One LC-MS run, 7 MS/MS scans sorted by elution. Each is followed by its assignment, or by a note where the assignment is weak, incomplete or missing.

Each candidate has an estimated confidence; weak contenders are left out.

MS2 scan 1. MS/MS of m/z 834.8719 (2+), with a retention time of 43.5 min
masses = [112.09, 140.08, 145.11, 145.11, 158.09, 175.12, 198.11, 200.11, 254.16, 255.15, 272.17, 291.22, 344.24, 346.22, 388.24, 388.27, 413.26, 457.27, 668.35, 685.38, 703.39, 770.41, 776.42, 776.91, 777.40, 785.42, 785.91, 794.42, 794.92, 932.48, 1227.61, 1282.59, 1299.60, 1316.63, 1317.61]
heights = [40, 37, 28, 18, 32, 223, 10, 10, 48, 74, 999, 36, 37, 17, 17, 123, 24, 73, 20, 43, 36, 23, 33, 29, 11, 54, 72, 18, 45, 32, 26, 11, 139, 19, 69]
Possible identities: {"[iTRAQ4plex]-SRS[Phospho]LDQENQDPR": "probable"}
Elemental formula: C60[13C]3H106N22[15N]O28P
Fragment annotation: y1 at 175.12, y2 at 272.17, b2 at 388.24, y1-NH3 at 158.09, y2-H2O at 254.16, y2-NH3 at 255.15, b3-H3PO4 at 457.27, b5-H3PO4 at 685.38, b10-H3PO4 at 1299.60, imm R-NH3 at 112.09, intact tag at 145.11

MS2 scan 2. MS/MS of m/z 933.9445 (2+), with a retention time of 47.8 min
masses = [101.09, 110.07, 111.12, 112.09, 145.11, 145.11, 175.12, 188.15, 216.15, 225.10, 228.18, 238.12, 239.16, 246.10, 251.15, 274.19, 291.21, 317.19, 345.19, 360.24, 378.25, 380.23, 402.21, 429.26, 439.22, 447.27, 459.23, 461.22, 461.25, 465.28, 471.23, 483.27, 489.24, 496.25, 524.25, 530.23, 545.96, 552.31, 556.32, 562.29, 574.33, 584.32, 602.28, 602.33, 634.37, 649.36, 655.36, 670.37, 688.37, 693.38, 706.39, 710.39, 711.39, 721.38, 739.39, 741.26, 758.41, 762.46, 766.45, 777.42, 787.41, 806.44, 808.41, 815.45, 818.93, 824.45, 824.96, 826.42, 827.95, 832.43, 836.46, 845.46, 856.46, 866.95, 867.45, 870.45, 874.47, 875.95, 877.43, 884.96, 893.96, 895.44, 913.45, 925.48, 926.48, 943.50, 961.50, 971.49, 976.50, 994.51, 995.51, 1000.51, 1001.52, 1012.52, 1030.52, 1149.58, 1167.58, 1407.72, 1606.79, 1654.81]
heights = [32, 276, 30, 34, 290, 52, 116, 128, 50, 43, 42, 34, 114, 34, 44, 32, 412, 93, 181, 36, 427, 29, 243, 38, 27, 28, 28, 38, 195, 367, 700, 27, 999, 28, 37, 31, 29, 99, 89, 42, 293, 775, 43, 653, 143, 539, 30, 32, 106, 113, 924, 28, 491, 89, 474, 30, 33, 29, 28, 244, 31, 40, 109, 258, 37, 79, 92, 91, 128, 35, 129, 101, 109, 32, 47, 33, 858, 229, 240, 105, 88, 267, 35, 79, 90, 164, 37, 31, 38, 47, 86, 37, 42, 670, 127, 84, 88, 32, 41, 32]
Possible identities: {"[iTRAQ4plex]-AEGSLHSS[Phospho]PAGPSSSK[iTRAQ4plex]": "confident"}
Elemental formula: C69[13C]6H124N21[15N]2O30P
Fragment annotation: y1 at 291.21, y2 at 378.25, y3 at 465.28, y4 at 552.31, y5 at 649.36, y6 at 706.39, y7 at 777.42, y8 at 874.47, b1 at 216.15, b2 at 345.19, b3 at 402.21, b4 at 489.24, b5 at 602.33, b6 at 739.39, b7 at 826.42, y1-NH3 at 274.19, y2-H2O at 360.24, y3-H2O at 447.27, y6-H2O at 688.37, y8-H2O at 856.46, y9-H3PO4 at 943.50, y10-H3PO4 at 1030.52, y11-H3PO4 at 1167.58, b4-H2O at 471.23, b5-H2O at 584.32, b6-H2O at 721.38, b7-H2O at 808.41, b8-H3PO4 at 895.44, a1 at 188.15, a2 at 317.19, a4 at 461.25, a5 at 574.33, a6 at 711.39, precursor-H3PO4++ at 884.96, int(HS) at 225.10, int(LH) at 251.15, imm H at 110.07, intact tag at 145.11

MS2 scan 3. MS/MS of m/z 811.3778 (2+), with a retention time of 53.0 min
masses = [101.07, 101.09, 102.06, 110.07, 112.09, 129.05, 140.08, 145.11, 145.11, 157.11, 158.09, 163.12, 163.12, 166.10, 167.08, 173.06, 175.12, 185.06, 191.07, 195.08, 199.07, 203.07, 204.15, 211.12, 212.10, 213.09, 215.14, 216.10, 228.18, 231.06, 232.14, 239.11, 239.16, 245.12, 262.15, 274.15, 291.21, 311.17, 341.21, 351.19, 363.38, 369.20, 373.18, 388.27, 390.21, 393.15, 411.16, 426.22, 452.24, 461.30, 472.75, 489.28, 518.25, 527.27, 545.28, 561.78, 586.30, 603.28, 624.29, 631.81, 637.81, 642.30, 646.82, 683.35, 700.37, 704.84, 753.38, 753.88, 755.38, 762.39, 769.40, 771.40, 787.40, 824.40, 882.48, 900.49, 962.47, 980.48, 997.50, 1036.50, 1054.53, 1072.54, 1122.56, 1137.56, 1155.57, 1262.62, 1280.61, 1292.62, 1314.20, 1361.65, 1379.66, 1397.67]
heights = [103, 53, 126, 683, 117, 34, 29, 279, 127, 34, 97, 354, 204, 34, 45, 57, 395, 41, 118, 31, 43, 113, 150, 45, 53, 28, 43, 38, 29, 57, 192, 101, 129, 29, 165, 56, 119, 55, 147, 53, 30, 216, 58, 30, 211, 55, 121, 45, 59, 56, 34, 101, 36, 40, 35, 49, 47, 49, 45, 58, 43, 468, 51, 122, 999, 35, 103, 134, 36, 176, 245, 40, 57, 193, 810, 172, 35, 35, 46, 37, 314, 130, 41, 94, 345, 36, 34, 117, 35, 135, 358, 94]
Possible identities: {"[iTRAQ4plex]-SHTGDLS[Phospho]PNVQSR": "confident"}
Elemental formula: C60[13C]3H105N21[15N]O26P
Fragment annotation: y1 at 175.12, y2 at 262.15, y3 at 390.21, y4 at 489.28, y6 at 700.37, b1 at 232.14, b2 at 369.20, b4 at 527.27, b5 at 642.30, b6 at 755.38, y1-H2O at 157.11, y1-NH3 at 158.09, y2-NH3 at 245.12, y3-NH3 at 373.18, y5-NH3 at 586.30, y6-NH3 at 683.35, y7-H3PO4 at 769.40, y8-H3PO4 at 882.48, y9-H3PO4 at 997.50, y10-H3PO4 at 1054.53, y11-H3PO4 at 1155.57, y12-H3PO4 at 1292.62, y12-H3PO4++ at 646.82, b2-H2O at 351.19, b3-H2O at 452.24, b5-H2O at 624.29, b7-H3PO4 at 824.40, b9-H3PO4++ at 518.25, b11-H3PO4 at 1262.62, a1 at 204.15, a2 at 341.21, precursor-H3PO4++ at 762.39, int(GD) at 173.06, int(HT-CO) at 211.12, int(PN) at 212.10, int(QS) at 216.10, int(HT) at 239.11, int(PNV) at 311.17, int(HTGD) at 411.16, imm Q at 101.07, imm H at 110.07, imm R-NH3 at 112.09, intact tag at 145.11

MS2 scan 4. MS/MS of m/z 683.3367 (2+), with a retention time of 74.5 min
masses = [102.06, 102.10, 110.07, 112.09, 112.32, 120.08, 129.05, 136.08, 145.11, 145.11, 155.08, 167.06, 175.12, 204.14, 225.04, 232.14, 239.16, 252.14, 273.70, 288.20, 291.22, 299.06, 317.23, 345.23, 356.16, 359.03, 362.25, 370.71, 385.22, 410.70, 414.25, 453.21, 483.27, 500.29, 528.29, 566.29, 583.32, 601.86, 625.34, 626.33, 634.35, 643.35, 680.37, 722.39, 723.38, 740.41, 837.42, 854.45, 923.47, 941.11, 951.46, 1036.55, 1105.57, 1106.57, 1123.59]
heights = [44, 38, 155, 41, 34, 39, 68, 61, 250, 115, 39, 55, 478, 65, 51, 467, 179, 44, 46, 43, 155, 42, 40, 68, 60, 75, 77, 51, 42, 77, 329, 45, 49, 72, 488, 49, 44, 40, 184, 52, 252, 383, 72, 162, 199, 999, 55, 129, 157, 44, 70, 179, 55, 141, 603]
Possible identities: {"[iTRAQ4plex]-SIS[Phospho]NPPGSNLR": "confident"}
Elemental formula: C51[13C]3H93N17[15N]O21P
Fragment annotation: y1 at 175.12, y2 at 288.20, y6 at 643.35, y7 at 740.41, y7++ at 370.71, y8 at 854.45, b1 at 232.14, b2 at 345.23, y3-NH3 at 385.22, y6-NH3 at 626.33, y7-NH3 at 723.38, y8-NH3 at 837.42, y9-H3PO4 at 923.47, y10-H3PO4 at 1036.55, b3-H3PO4 at 414.25, b4-H3PO4 at 528.29, b5-H3PO4 at 625.34, b6-H3PO4 at 722.39, a1 at 204.14, a2 at 317.23, precursor-H3PO4++ at 634.35, int(PG) at 155.08, int(PPG) at 252.14, int(PGSN) at 356.16, int(PPGSN) at 453.21, int(PPGSNL) at 566.29, imm R-NH3 at 112.09, intact tag at 145.11

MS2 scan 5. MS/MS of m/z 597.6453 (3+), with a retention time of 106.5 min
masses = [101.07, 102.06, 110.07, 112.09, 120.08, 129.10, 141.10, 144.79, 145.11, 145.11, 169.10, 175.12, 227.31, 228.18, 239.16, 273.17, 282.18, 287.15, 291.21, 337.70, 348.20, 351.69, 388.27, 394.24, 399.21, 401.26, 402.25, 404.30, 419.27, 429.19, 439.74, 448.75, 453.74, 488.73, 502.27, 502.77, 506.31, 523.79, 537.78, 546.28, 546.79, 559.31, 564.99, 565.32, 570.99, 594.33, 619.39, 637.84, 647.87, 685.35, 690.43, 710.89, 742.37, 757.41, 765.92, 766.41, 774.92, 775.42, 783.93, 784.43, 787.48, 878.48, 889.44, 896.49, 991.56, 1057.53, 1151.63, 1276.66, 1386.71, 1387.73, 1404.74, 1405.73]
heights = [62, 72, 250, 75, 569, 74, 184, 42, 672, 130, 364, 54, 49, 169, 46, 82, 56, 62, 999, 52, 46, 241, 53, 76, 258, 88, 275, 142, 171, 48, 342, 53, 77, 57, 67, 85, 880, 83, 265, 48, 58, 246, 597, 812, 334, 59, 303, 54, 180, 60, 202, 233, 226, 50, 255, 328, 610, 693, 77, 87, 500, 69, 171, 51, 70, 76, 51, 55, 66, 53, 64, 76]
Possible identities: {"[iTRAQ4plex]-QGS[Phospho]FRGFPALSQK[iTRAQ4plex]": "confident"}
Elemental formula: C72[13C]6H124N21[15N]2O23P
Fragment annotation: y1 at 291.21, y2 at 419.27, y3 at 506.31, y4 at 619.39, y5 at 690.43, y6 at 787.48, y6++ at 394.24, y8 at 991.56, y10++ at 647.87, b1 at 273.17, b6++ at 429.19, y2-H2O at 401.26, y2-NH3 at 402.25, y12-H3PO4++ at 710.89, b3-H3PO4 at 399.21, b4-H3PO4 at 546.28, b5-H3PO4++ at 351.69, b7-H3PO4++ at 453.74, b8-H3PO4++ at 502.27, b9-H3PO4++ at 537.78, b10-H3PO4++ at 594.33, b11-H3PO4++ at 637.84, precursor-H3PO4+++ at 564.99, int(PA-CO) at 141.10, int(PA) at 169.10, int(PAL) at 282.18, imm Q at 101.07, imm R-NH3 at 112.09, imm F at 120.08, intact tag at 145.11, b8-H3PO4++ iso1 at 502.77, precursor-H3PO4+++ iso1 at 565.32

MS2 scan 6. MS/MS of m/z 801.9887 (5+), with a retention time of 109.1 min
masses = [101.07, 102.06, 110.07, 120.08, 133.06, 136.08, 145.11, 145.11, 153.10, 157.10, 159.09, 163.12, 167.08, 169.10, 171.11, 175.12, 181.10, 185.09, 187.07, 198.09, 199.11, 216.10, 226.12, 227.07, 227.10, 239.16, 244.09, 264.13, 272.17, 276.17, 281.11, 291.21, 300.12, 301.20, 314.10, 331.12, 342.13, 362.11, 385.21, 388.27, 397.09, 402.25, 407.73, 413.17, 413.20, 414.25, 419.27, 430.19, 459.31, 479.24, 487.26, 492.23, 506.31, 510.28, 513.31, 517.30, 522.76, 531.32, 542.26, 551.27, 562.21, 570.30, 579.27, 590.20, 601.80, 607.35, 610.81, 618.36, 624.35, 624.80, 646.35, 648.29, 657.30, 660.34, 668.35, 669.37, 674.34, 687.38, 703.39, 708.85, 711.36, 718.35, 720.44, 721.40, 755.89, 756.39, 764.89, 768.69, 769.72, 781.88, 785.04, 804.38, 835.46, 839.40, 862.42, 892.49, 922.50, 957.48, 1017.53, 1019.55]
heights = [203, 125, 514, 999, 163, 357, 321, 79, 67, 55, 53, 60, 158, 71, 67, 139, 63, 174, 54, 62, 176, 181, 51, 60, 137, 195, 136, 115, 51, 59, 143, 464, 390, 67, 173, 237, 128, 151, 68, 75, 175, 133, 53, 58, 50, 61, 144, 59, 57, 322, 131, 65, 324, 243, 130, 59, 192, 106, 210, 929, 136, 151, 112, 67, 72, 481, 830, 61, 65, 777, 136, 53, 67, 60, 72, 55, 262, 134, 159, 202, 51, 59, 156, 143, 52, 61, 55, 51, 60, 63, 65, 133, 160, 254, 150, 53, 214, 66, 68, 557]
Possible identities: {"[iTRAQ4plex]-LSSVSSHDSGFVSQDPTY[Phospho]SK[iTRAQ4plex]PPSPMPSDITSQK[iTRAQ4plex]": "likely", "[iTRAQ4plex]-LSSVSSHDSGFVSQDPTYSK[iTRAQ4plex]PPS[Phospho]PMPSDITSQK[iTRAQ4plex]": "unlikely", "[iTRAQ4plex]-LSSVSSHDSGFVSQDPTYS[Phospho]K[iTRAQ4plex]PPSPMPSDITSQK[iTRAQ4plex]": "unlikely"}
The doubt is over which residue is modified.
Fragment annotation under the best match: y1 at 291.21, y2 at 419.27, y3 at 506.31, y4 at 607.35, y5 at 720.44, y6 at 835.46, y7 at 922.50, y8 at 1019.55, y8++ at 510.28, y13++ at 764.89, b4 at 531.32, b5 at 618.36, b8 at 957.48, b8++ at 479.24, b9++ at 522.76, b10++ at 551.27, b11++ at 624.80, b12++ at 674.34, b14++ at 781.88, b15++ at 839.40, y2-NH3 at 402.25, y13-H2O++ at 755.89, y13-NH3++ at 756.39, b3-H2O at 414.25, b4-H2O at 513.31, b6-H2O at 687.38, b10-H2O++ at 542.26, b13-H2O++ at 708.85, int(PS-CO) at 157.10, int(PS-H2O) at 167.08, int(PT-CO) at 171.11, int(PT-H2O) at 181.10, int(PS) at 185.09, int(SQ-H2O) at 198.09, int(PT) at 199.11, int(SQ) at 216.10, int(QD) at 244.09, int(PSD) at 300.12, int(SQD) at 331.12, int(PSDI) at 413.20, int(VSQD) at 430.19, imm Q at 101.07, imm H at 110.07, imm F at 120.08, imm Y at 136.08, intact tag at 145.11

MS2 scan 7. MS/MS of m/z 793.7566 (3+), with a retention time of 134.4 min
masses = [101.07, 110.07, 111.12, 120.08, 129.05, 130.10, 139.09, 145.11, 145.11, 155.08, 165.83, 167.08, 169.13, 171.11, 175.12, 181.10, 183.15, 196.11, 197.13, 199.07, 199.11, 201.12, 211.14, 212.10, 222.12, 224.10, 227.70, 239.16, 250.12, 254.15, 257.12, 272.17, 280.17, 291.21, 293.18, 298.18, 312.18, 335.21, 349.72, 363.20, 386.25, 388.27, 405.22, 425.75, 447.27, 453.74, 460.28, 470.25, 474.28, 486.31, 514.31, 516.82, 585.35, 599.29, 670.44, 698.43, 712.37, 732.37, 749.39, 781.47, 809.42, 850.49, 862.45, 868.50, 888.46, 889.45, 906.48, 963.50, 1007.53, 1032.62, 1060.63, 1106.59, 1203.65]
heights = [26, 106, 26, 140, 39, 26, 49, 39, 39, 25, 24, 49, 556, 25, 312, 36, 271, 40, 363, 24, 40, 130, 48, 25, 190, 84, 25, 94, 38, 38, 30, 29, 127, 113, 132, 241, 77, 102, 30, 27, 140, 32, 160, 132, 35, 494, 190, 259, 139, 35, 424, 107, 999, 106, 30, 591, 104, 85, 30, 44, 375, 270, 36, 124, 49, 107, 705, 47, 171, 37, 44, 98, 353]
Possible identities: {"[iTRAQ4plex]-IQQALTS[Phospho]PLPVTPPLEGTHR": "probable", "[iTRAQ4plex]-IQQALT[Phospho]SPLPVTPPLEGTHR": "unlikely"}
The doubt is over which residue is modified.
Elemental formula: C100[13C]3H172N28[15N]O33P
Fragment annotation under the best match: y1 at 175.12, y2 at 312.18, y4 at 470.25, y5 at 599.29, y6 at 712.37, y7 at 809.42, y7++ at 405.22, y8 at 906.48, y8++ at 453.74, y9 at 1007.53, y10 at 1106.59, y11 at 1203.65, b2 at 386.25, b3 at 514.31, b4 at 585.35, b5 at 698.43, y8-H2O at 888.46, y8-NH3 at 889.45, b6-H2O at 781.47, b7-H3PO4 at 868.50, a3 at 486.31, a5 at 670.44, int(PV-CO) at 169.13, int(TP-CO) at 171.11, int(TP-H2O) at 181.10, int(PL-CO) at 183.15, int(PV) at 197.13, int(TP) at 199.11, int(VT) at 201.12, int(PL) at 211.14, int(QQ) at 257.12, int(PVT-H2O) at 280.17, int(PVT) at 298.18, imm Q at 101.07, imm H at 110.07, intact tag at 145.11

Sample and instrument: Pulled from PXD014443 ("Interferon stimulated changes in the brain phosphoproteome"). This one is from Mus musculus. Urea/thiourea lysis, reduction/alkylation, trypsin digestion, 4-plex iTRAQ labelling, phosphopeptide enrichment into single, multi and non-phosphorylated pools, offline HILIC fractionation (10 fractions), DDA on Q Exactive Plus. Recorded for this sample: material: primary astrocytes; extract: singly phosphorylated peptides; fraction: 2. The digest was prepared with trypsin.